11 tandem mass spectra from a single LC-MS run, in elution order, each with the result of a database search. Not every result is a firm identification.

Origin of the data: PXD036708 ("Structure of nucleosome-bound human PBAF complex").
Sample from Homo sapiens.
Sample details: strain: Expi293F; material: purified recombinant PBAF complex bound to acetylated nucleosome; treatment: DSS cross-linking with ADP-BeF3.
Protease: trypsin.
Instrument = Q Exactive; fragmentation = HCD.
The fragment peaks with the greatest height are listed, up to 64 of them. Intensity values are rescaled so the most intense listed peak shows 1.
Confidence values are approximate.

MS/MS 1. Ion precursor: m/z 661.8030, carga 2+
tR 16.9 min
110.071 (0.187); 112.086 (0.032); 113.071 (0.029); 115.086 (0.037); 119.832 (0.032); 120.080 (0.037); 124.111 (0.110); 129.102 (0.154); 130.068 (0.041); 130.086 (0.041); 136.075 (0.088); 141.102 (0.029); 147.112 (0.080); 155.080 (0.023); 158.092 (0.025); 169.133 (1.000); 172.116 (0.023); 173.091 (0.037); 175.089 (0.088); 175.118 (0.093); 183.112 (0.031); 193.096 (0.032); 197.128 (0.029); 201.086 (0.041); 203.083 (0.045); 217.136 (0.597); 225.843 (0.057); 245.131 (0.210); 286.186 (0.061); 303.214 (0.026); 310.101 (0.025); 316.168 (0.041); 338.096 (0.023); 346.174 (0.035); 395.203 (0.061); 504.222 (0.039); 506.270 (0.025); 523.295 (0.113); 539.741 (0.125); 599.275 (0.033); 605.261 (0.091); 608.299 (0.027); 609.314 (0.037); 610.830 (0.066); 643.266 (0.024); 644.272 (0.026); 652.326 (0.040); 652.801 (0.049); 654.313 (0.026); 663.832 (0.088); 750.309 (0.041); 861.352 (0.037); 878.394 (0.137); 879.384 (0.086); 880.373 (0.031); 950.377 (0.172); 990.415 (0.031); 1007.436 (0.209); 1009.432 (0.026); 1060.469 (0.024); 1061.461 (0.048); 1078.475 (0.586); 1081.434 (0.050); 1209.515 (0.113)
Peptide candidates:
- LMAED[Dehydrated]EEGYRK (toss-up, 55%)
- LMAEDE[Dehydrated]EGYRK (long shot, 30%)
Annotation (best match): 112.086 = Imm-R-NH3, 129.102 = y1-H2O, 130.086 = y1-NH3, 136.075 = Imm-Y, 147.112 = y1, 173.091 = AE-CO internal, 175.089 = MA-CO internal, 201.086 = AE internal, 203.083 = MA internal, 217.136 = a2, 245.131 = b2, 286.186 = y2-NH3, 303.214 = y2, 316.168 = b3, 504.222 = y8 2+, 506.270 = y4-NH3, 523.295 = y4, 539.741 = y9 2+, 605.261 = y10 2+, 652.801 = p-H2O 2+, 878.394 = y7, 990.415 = y8-NH3, 1007.436 = y8, 1060.469 = y9-H2O, 1078.475 = y9, 1209.515 = y10

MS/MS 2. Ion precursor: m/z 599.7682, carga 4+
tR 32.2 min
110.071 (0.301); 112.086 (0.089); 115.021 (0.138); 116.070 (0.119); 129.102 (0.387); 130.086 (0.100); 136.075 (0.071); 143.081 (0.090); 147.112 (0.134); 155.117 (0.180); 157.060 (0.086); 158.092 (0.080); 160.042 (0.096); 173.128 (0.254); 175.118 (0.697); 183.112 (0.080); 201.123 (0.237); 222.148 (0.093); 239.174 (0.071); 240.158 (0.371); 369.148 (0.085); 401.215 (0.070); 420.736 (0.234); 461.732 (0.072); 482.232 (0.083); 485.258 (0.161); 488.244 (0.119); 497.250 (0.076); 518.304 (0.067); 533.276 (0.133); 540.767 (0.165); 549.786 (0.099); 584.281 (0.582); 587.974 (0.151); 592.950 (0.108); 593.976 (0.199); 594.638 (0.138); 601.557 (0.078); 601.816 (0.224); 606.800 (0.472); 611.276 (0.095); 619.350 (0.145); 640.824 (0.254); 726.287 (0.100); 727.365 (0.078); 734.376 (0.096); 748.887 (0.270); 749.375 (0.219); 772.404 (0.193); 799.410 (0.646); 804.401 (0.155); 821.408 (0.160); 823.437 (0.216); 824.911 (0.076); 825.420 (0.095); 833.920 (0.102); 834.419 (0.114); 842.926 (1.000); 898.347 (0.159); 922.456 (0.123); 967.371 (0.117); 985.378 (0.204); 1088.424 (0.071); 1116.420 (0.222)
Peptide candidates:
- RD[Dehydrated]DIEDGDSMISSATSDTGSAKR (toss-up, 45%)
- RDD[Dehydrated]IEDGDSMISSATSDTGSAKR (toss-up, 45%)
Annotation (best match): 112.086 = Imm-R-NH3, 158.092 = y1-NH3, 175.118 = y1, 369.148 = b3, 461.732 = y9 2+, 482.232 = b4, 488.244 = y10-H2O 2+, 497.250 = y10 2+, 518.304 = y5, 540.767 = y11 2+, 584.281 = y12 2+, 611.276 = b5, 619.350 = y6, 640.824 = y13 2+, 734.376 = y7, 821.408 = y8, 898.347 = b8, 922.456 = y9, 967.371 = b9-H2O, 985.378 = b9, 1088.424 = a10, 1116.420 = b10

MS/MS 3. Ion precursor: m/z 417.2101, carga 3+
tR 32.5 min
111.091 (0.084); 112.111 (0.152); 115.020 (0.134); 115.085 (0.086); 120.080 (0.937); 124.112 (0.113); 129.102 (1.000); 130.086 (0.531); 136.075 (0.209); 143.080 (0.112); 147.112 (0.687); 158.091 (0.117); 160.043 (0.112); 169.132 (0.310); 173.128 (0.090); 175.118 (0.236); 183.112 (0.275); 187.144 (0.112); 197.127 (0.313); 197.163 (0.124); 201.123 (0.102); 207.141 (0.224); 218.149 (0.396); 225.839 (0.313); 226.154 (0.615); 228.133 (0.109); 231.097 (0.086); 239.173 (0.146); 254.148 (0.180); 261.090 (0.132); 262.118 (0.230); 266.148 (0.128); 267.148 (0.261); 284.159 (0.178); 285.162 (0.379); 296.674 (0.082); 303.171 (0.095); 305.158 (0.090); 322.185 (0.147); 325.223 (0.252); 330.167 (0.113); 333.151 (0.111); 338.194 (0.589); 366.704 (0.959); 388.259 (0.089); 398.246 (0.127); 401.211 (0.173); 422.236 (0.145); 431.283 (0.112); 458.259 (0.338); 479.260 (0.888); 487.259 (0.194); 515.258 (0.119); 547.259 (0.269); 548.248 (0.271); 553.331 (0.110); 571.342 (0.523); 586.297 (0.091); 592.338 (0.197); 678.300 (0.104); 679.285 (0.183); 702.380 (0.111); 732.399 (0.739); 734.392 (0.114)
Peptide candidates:
- KTEVLMEN[Ammonia-loss]FR (likely, 70%)
Annotation: 120.080 = Imm-F, 158.091 = y1-NH3, 175.118 = y1, 305.158 = y2-NH3, 322.185 = y2, 458.259 = b4, 548.248 = y4, 553.331 = b5-H2O, 571.342 = b5, 679.285 = y5, 702.380 = b6

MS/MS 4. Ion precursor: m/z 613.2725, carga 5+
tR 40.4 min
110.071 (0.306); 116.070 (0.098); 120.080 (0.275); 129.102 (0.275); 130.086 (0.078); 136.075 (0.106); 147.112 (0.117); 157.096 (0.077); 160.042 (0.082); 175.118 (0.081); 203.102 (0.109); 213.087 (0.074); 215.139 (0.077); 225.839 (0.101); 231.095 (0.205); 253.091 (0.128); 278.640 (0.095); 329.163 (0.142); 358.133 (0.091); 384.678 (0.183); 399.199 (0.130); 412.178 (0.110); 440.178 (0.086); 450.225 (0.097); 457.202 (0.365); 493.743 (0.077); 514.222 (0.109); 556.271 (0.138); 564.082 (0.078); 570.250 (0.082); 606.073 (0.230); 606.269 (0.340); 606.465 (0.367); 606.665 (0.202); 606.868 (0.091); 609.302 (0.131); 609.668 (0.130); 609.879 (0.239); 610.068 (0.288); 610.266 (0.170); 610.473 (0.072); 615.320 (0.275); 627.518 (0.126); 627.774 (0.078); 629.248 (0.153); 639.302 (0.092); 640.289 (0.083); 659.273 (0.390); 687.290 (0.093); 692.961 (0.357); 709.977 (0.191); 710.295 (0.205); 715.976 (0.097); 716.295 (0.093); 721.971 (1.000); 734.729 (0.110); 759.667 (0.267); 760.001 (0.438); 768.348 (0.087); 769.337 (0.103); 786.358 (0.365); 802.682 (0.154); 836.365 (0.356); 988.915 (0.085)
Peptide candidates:
- VGGNEVTELSTGSSGHDSSLFEDKN[Deamidated]DHDK (very likely, 85%)
Annotation: 110.071 = Imm-H, 120.080 = Imm-F, 129.102 = a2, 130.086 = y1-NH3, 147.112 = y1, 157.096 = b2, 203.102 = TE-CO internal, 213.087 = TE-H2O internal, 231.095 = TE internal, 253.091 = HD internal, 358.133 = GGNE internal, 399.199 = y3, 440.178 = b5-NH3, 457.202 = b5, 514.222 = y4, 556.271 = b6, 609.668 = p-H2O 5+, 629.248 = y5, 639.302 = b7-H2O, 640.289 = b7-NH3, 659.273 = y18 3+, 692.961 = y19 3+, 721.971 = y20 3+, 759.667 = y21 3+, 760.001 = y21 3+ isotope, 768.348 = b8-H2O, 769.337 = b8-NH3, 786.358 = b8, 802.682 = y22 3+, 836.365 = y23 3+

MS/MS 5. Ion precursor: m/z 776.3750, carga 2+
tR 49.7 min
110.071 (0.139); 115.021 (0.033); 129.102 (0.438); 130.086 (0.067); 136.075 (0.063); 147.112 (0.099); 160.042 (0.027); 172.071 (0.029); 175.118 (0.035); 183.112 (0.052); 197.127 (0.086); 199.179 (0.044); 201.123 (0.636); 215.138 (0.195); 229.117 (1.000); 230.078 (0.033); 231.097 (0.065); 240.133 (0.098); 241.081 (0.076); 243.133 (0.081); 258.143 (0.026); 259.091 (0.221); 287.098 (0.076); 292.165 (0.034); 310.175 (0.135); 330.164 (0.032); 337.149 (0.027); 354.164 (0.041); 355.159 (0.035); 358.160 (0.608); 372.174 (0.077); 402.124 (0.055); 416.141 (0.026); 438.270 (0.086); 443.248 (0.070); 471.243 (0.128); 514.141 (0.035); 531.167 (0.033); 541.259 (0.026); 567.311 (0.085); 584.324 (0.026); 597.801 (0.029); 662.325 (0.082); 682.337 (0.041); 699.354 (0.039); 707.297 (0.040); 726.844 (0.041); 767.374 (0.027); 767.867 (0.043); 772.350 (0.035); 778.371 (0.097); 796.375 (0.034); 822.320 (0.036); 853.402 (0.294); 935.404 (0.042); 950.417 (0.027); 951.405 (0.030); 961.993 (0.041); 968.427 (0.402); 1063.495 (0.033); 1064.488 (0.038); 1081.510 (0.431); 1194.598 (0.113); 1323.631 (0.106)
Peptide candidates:
- VEEILDGNDEKYK (near certain, 99%)
Annotation: 129.102 = y1-H2O, 130.086 = y1-NH3, 136.075 = Imm-Y, 147.112 = y1, 172.071 = GN internal, 201.123 = a2, 215.138 = EI-CO internal, 229.117 = b2, 230.078 = ND internal, 231.097 = EE-CO internal, 240.133 = EK-H2O internal, 241.081 = EE-H2O internal, 243.133 = EI internal, 258.143 = EK internal, 259.091 = EE internal, 287.098 = DGN internal, 292.165 = y2-H2O, 310.175 = y2, 330.164 = a3, 354.164 = EEI-H2O internal, 358.160 = b3, 372.174 = EEI internal, 402.124 = DGND internal, 416.141 = GNDE internal, 438.270 = y3, 443.248 = a4, 471.243 = b4, 541.259 = y9 2+, 567.311 = y4, 584.324 = b5, 597.801 = y10 2+, 662.325 = y11 2+, 682.337 = y5, 699.354 = b6, 726.844 = y12 2+, 767.374 = p-H2O 2+, 767.867 = p-NH3 2+, 778.371 = y6-H2O, 796.375 = y6, 853.402 = y7, 950.417 = y8-H2O, 951.405 = y8-NH3, 968.427 = y8, 1063.495 = y9-H2O, 1064.488 = y9-NH3, 1081.510 = y9, 1194.598 = y10, 1323.631 = y11

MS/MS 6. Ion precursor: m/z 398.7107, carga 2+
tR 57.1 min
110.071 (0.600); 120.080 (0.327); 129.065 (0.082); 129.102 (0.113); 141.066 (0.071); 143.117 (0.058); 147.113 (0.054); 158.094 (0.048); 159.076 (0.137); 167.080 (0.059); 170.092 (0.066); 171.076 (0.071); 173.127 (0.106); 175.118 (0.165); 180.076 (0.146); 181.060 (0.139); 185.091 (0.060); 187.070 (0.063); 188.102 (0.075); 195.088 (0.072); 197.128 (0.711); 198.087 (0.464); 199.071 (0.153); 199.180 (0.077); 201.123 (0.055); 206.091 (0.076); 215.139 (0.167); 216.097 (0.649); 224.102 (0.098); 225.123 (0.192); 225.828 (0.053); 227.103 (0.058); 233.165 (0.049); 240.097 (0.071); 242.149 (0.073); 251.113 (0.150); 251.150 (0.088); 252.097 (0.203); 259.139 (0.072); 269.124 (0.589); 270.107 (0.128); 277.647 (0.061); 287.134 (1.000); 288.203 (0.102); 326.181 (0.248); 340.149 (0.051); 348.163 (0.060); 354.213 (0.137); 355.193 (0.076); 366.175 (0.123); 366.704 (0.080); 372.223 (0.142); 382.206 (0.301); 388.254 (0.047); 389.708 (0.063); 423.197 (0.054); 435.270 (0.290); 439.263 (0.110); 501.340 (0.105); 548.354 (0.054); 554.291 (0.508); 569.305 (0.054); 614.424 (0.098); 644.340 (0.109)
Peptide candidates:
- ELDLHGL (toss-up, 55%)
Annotation: 110.071 = Imm-H, 215.139 = a2, 225.123 = b2-H2O, 277.647 = y5 2+, 326.181 = y3, 340.149 = b3-H2O, 389.708 = p-H2O 2+, 439.263 = y4, 554.291 = y5

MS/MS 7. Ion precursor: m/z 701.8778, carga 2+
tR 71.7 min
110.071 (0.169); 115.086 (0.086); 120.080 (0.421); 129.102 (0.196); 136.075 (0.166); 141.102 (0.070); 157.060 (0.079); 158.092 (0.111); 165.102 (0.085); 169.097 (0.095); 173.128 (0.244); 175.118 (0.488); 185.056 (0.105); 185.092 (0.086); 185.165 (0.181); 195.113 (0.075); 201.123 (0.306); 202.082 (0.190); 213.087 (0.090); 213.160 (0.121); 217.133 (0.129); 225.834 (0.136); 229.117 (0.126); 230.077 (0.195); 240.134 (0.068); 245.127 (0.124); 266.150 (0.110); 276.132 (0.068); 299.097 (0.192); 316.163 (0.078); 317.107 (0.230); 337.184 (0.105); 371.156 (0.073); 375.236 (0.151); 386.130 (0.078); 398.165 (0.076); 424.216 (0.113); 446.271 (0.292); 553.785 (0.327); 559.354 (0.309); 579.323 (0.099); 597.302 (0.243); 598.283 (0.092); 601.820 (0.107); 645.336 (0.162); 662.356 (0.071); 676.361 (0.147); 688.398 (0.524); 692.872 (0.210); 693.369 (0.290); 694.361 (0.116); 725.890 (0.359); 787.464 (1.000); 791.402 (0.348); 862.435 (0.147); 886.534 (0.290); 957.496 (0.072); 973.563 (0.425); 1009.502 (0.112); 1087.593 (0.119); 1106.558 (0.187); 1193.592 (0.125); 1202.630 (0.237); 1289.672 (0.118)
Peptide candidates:
- LSN[Deamidated]NSVVEIASLR (likely, 80%)
- LSNN[Deamidated]SVVEIASLR (long shot, 15%)
Annotation (best match): 158.092 = y1-NH3, 173.128 = a2, 175.118 = y1, 201.123 = b2, 202.082 = NS internal, 229.117 = VE internal, 230.077 = N[Deamidated]N internal, 299.097 = SN[Deamidated]N-H2O internal, 317.107 = SN[Deamidated]N internal, 375.236 = y3, 446.271 = y4, 559.354 = y5, 598.283 = b6-H2O, 601.820 = y11 2+, 645.336 = y12 2+, 688.398 = y6, 692.872 = p-H2O 2+, 693.369 = p-NH3 2+, 787.464 = y7, 886.534 = y8, 957.496 = b9, 973.563 = y9, 1087.593 = y10, 1202.630 = y11, 1289.672 = y12

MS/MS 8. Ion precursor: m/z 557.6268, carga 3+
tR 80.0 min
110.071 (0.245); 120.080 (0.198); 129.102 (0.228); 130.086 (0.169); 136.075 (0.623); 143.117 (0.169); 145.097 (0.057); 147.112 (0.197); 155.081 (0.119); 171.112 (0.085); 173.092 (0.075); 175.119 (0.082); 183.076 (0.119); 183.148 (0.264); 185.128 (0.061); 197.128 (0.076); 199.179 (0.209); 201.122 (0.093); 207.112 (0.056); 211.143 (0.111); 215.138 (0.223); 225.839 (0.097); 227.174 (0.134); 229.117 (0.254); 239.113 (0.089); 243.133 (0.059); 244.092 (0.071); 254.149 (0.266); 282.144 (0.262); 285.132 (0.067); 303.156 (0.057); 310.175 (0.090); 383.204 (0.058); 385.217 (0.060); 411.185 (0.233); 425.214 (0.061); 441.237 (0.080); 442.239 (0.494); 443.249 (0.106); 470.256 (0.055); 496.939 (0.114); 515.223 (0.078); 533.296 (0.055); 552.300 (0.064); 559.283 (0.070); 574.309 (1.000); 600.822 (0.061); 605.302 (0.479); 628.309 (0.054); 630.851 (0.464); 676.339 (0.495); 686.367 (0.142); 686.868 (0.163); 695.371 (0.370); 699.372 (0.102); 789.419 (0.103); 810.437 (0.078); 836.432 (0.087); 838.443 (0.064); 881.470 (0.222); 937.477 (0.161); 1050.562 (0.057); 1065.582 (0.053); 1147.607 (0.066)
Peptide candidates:
- [Glu->pyro-Glu]-EAVELPLTHFELYK (likely, 75%)
Annotation: 110.071 = Imm-H, 120.080 = Imm-F, 129.102 = y1-H2O, 130.086 = y1-NH3, 136.075 = Imm-Y, 143.117 = AV-CO internal, 147.112 = y1, 155.081 = a2, 171.112 = AV internal, 183.076 = b2, 183.148 = LP-CO internal, 197.128 = LT-H2O internal, 201.122 = VE-CO internal, 211.143 = LP internal, 215.138 = LT internal, 229.117 = VE internal, 239.113 = TH internal, 243.133 = EL internal, 254.149 = a3, 282.144 = b3, 285.132 = HF internal, 310.175 = y2, 411.185 = b4, 496.939 = y12 3+, 515.223 = THFE internal, 552.300 = y4, 574.309 = y9 2+, 630.851 = y10 2+, 686.367 = y11-H2O 2+, 686.868 = y11-H2O 2+ isotope, 695.371 = y11 2+, 699.372 = y5, 836.432 = y6, 937.477 = y7, 1050.562 = y8, 1147.607 = y9

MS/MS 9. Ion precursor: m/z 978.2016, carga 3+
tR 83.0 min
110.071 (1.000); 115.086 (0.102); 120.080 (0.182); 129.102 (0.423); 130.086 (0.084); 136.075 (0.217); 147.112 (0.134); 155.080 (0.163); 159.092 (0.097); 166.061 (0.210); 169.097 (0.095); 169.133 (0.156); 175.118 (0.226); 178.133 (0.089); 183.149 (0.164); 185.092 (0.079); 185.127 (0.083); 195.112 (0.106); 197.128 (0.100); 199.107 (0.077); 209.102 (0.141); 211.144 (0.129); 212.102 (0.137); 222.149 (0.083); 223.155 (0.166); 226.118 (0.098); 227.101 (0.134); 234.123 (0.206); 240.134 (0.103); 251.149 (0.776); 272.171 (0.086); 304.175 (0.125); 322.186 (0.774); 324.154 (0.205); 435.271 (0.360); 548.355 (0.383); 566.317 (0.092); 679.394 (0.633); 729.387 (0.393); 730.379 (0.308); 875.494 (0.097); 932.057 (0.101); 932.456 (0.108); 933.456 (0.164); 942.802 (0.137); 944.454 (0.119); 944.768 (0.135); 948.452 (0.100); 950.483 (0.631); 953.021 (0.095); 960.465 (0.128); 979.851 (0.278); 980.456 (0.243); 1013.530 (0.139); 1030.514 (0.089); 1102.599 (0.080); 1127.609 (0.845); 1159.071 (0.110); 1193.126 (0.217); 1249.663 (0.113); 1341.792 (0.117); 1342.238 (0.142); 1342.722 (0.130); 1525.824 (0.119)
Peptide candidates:
- LHALLMPPEPIIIN[Deamidated]HVISVDPNDQKK (likely, 75%)
Annotation: 110.071 = Imm-H, 129.102 = y1-H2O, 130.086 = y1-NH3, 147.112 = y1, 183.149 = PI-CO internal, 185.127 = AL internal, 195.112 = PP internal, 199.107 = PE-CO internal, 209.102 = HA internal, 211.144 = PI internal, 212.102 = PN internal, 223.155 = a2, 227.101 = PE internal, 251.149 = b2, 304.175 = b3-H2O, 322.186 = b3, 324.154 = PPE internal, 435.271 = b4, 548.355 = b5, 679.394 = b6, 729.387 = y6, 1030.514 = y9, 1102.599 = b20 2+, 1127.609 = y20 2+, 1193.126 = y21 2+, 1249.663 = y22 2+

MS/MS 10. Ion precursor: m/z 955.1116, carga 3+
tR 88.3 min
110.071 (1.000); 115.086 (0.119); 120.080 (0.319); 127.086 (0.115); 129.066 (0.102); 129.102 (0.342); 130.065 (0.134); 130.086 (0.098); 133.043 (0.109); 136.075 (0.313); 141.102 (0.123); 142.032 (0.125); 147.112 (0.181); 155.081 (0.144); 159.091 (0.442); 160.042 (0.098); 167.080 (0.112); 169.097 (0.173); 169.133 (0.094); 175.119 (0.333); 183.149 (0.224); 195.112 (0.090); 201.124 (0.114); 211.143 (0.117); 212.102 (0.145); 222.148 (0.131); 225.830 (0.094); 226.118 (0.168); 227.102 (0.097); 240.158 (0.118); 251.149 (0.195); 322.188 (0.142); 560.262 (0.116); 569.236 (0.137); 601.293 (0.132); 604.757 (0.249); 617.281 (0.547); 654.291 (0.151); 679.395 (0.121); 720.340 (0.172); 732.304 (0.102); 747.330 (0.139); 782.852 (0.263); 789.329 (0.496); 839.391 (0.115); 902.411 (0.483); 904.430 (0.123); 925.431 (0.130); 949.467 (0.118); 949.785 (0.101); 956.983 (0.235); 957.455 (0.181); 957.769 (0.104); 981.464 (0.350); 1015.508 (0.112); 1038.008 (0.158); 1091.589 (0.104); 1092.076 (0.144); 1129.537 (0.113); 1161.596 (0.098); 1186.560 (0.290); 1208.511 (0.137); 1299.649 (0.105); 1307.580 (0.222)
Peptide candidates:
- SPH[Carbamidomethyl]QNVC[Carbamidomethyl]EQAVWALGNIIGDGPQC[Carbamidomethyl]R (likely, 65%)
Annotation: 110.071 = Imm-H, 127.086 = GP-CO internal, 133.043 = Imm-C(cam), 155.081 = GP internal, 159.091 = Imm-W, 167.080 = b2-H2O, 175.119 = y1, 226.118 = PQ internal, 560.262 = y4, 569.236 = b9 2+, 604.757 = b10 2+, 617.281 = y5, 654.291 = b11 2+, 720.340 = b6, 732.304 = y6, 747.330 = b12 2+, 782.852 = b13 2+, 789.329 = y7, 839.391 = b14 2+, 902.411 = y8, 981.464 = b17 2+, 1015.508 = y9, 1038.008 = b18 2+, 1129.537 = y10, 1186.560 = y11, 1208.511 = b10, 1299.649 = y12, 1307.580 = b11

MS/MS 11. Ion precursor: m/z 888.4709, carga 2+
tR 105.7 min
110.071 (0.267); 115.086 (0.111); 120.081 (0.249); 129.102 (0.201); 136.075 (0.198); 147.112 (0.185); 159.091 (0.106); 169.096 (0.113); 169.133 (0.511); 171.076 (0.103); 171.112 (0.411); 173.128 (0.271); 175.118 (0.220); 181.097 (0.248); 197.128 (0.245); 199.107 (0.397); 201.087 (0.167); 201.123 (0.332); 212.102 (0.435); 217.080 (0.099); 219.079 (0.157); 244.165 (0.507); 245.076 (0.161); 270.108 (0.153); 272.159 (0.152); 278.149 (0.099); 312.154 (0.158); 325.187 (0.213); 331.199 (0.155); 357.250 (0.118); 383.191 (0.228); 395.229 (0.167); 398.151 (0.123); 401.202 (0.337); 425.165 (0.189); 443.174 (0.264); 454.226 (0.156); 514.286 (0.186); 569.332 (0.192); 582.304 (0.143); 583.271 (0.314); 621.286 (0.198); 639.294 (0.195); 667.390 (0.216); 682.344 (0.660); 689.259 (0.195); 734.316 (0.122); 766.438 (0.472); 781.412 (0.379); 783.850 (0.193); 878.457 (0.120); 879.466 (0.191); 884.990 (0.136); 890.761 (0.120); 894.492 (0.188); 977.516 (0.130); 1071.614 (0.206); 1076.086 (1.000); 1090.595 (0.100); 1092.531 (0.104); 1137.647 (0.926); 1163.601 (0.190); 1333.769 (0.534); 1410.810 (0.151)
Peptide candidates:
- EDPTPVPNIEEVVLPK (very likely, 90%)
Annotation: 129.102 = y1-H2O, 147.112 = y1, 217.080 = a2, 244.165 = y2, 245.076 = b2, 325.187 = PNI internal, 357.250 = y3, 395.229 = PTPV internal, 425.165 = b4-H2O, 443.174 = b4, 454.226 = PNIE internal, 569.332 = y10 2+, 583.271 = PNIEE internal, 621.286 = b6-H2O, 639.294 = b6, 667.390 = y12 2+, 766.438 = y14 2+, 879.466 = p-H2O 2+, 1092.531 = b10, 1137.647 = y10, 1333.769 = y12